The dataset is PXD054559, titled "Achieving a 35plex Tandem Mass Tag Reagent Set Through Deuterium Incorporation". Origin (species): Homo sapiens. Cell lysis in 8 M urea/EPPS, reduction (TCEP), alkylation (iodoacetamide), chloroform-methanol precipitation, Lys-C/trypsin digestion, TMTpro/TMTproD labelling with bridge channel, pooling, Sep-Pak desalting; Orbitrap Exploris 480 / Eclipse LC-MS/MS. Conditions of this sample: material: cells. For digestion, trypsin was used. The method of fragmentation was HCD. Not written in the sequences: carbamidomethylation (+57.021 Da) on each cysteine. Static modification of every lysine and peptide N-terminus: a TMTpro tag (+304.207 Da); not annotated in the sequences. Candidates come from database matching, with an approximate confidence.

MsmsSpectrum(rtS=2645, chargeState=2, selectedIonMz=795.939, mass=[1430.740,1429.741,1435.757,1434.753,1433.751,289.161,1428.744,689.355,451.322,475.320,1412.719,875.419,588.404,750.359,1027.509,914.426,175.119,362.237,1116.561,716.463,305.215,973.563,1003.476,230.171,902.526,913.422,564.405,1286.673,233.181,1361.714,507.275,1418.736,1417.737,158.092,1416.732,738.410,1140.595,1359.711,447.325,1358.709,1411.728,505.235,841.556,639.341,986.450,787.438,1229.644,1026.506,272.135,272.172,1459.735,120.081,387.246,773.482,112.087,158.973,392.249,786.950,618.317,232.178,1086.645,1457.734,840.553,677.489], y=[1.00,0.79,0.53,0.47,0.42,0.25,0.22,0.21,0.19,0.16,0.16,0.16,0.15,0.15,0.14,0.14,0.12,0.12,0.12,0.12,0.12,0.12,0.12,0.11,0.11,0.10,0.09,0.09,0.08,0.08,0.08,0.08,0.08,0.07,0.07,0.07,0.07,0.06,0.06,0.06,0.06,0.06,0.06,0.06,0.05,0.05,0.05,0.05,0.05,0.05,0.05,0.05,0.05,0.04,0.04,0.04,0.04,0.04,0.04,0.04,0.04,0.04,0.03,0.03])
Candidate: GLLQGEALSEGGR
Confidence: 99%
Explained intensity: 28%
Backbone bonds with an ion: 10 of 12
From protein: Caskin-2 (CASKIN2, Q8WXE0)
Residues: 625-637
Stretches of unproven order: S9-E10
Ion assignments: 112.087 (R-NH3 immonium) | 158.092 (y1-NH3) | 175.119 (y1) | 272.135 (y3-NH3) | 289.161 (y3) | 305.215 (intact tag) | 362.237 (b1) | 447.325 (a2) | 475.320 (b2) | 505.235 (y5) | 588.404 (b3) | 618.317 (y6) | 689.355 (y7) | 716.463 (b4) | 773.482 (b5) | 875.419 (y9) | 902.526 (b6) | 973.563 (b7) | 986.450 (y10-NH3) | 1003.476 (y10) | 1086.645 (b8) | 1116.561 (y11) | 1229.644 (y12)
Apparently also in the isolation window: SDQDYILK (2+), giving 451.322 (y1) | 507.275 (b2) | 564.405 (y2) | 677.489 (y3) | 750.359 (b4) | 840.553 (y4) | 913.422 (b5) | 1026.506 (b6)